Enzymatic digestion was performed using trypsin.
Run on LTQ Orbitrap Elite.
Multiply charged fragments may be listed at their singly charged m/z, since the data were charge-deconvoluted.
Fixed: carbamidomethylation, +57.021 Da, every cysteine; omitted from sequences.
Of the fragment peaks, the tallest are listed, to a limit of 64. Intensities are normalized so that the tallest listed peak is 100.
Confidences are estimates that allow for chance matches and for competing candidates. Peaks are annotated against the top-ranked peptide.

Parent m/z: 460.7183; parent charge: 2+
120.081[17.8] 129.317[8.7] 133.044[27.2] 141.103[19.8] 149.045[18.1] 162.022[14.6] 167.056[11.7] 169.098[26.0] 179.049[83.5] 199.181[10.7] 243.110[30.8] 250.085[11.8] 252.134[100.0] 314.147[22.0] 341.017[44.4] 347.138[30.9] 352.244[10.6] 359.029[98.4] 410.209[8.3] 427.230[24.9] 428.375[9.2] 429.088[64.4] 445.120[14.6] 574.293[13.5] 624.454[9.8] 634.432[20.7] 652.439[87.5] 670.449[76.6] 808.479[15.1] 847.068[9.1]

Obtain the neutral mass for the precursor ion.
It is 919.422 Da, since (m/z − 1.00728) × 2 gives that value.

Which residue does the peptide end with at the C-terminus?
Residue: cysteine (C).

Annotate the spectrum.
120.08 Imm-F; 133.04 Imm-C(cam); 179.05 y1; 243.11 b2; 250.09 y2; 314.15 b3; 347.14 y3; 410.21 b4-NH3; 427.23 b4; 574.29 b5

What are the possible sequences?
1) NQALFPAC (confidence 99%)

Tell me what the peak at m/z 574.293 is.
The signal at m/z 574.293 is annotated b5: the first 5 residues (NQALF), charge 1+.